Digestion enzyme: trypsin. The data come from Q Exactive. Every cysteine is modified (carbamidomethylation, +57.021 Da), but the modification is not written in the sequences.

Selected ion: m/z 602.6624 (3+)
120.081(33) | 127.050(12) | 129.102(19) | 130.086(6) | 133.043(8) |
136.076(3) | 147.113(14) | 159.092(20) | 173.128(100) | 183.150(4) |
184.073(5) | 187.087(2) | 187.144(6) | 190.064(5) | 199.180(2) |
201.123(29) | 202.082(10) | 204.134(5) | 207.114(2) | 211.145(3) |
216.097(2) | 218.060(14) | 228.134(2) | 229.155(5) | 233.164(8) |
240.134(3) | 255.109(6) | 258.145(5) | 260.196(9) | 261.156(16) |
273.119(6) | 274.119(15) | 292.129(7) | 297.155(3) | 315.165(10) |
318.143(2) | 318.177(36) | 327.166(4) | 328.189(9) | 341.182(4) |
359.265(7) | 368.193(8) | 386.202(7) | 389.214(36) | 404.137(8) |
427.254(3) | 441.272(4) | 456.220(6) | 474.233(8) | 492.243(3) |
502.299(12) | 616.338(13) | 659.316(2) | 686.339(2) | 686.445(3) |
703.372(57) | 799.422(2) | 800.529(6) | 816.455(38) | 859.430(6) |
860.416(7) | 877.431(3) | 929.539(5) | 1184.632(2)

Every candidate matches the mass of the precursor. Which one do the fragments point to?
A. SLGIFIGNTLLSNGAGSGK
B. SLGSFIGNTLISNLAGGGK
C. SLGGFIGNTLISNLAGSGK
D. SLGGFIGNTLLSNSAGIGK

The answer is SLGSFIGNTLISNLAGGGK, option B. Matched b and y ions stand at 4 for A, 14 for B, 6 for C and 6 for D.

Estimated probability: 0.99
Identified fragments:
120.081	imm F
129.102	y1-18
130.086	y1-17
147.113	y1
173.128	a2
184.073	internal-SN-18
201.123	b2
202.082	internal-SN
204.134	y2
216.097	internal-NT
228.134	internal-NL
240.134	b3-18
255.109	internal-GNT-18
258.145	b3
261.156	y3
273.119	internal-GNT
274.119	internal-GSF-18
292.129	internal-GSF
297.155	internal-ISN-18
315.165	internal-ISN
318.177	y4
327.166	b4-18
386.202	internal-IGNT
389.214	y5
474.233	b5-18
492.243	b5
502.299	y6
616.338	y7
686.339	y8-17
703.372	y8
799.422	y9-17
816.455	y9
859.430	b9-18
860.416	b9-17
877.431	b9
929.539	y10
1184.632	y13-17